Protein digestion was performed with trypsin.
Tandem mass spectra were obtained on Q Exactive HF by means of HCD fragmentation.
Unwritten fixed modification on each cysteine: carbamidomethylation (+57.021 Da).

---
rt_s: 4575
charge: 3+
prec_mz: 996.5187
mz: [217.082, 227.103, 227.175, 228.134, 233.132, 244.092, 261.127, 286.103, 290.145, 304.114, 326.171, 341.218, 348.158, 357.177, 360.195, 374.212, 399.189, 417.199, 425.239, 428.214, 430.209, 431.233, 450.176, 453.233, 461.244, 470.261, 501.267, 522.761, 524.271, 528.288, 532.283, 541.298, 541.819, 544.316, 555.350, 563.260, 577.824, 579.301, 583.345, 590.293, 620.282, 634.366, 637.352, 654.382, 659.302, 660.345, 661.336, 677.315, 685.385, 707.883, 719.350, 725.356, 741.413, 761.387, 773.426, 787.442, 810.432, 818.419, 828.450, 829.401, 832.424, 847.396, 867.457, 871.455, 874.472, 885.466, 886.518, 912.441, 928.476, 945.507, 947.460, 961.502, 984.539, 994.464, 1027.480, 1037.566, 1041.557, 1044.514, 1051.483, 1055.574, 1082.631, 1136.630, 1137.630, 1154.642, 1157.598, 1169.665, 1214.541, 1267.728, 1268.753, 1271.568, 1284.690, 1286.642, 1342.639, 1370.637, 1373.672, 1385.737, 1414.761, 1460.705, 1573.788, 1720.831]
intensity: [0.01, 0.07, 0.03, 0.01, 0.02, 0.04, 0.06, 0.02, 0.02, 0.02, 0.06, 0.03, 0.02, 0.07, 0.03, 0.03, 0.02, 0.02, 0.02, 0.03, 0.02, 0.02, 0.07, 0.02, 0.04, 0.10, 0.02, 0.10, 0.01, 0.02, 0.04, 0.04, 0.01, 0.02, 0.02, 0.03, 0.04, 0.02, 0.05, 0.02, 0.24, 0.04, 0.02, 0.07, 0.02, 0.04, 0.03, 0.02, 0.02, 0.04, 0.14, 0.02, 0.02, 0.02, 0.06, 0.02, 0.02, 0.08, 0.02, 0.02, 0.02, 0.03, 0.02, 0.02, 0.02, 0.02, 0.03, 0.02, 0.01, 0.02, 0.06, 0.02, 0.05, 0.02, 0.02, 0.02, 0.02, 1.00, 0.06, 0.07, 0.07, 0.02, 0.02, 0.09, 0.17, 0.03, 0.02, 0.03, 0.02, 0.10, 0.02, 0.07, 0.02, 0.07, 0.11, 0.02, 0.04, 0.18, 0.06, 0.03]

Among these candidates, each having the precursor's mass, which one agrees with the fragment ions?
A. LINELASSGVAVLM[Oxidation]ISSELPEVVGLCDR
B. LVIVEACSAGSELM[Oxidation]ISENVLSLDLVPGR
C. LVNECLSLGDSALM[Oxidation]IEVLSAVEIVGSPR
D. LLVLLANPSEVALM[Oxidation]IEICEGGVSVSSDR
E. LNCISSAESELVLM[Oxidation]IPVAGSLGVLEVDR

Answer: A
Per candidate, the matched b and y ions number 29 for A, 0 for B, 0 for C, 2 for D and 3 for E.

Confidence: almost certain
Peak assignments:
m/z 217.082: int SE
m/z 227.103: int PE
m/z 227.175: b2
m/z 228.134: int IN
m/z 233.132: int LM[Oxidation]-CO
m/z 244.092: int NE
m/z 261.127: int LM[Oxidation]
m/z 286.103: int SSE-H2O
m/z 290.145: y2
m/z 304.114: int SSE
m/z 326.171: int PEV
m/z 341.218: b3
m/z 348.158: int M[Oxidation]IS
m/z 357.177: int INE
m/z 360.195: int VLM[Oxidation]
m/z 374.212: int LM[Oxidation]I
m/z 417.199: int ISSE
m/z 425.239: int PEVV
m/z 428.214: int NELA
m/z 430.209: int VGLC
m/z 431.233: int AVLM[Oxidation]
m/z 450.176: y3
m/z 453.233: b4-NH3
m/z 461.244: int LM[Oxidation]IS
m/z 470.261: b4
m/z 522.761: y9++
m/z 555.350: a5
m/z 563.260: y4
m/z 579.301: y10++
m/z 583.345: b5
m/z 620.282: y5
m/z 637.352: b6-NH3
m/z 654.382: b6
m/z 719.350: y6
m/z 741.413: b7
m/z 810.432: b8-H2O
m/z 818.419: y7
m/z 828.450: b8
m/z 867.457: b9-H2O
m/z 885.466: b9
m/z 947.460: y8
m/z 984.539: b10
m/z 1027.480: y9-NH3
m/z 1037.566: b11-H2O
m/z 1044.514: y9
m/z 1055.574: b11
m/z 1136.630: b12-H2O
m/z 1137.630: b12-H2O M+1
m/z 1154.642: b12
m/z 1157.598: y10
m/z 1267.728: b13
m/z 1286.642: y11
m/z 1373.672: y12
m/z 1414.761: b14
m/z 1460.705: y13
m/z 1573.788: y14
m/z 1720.831: y15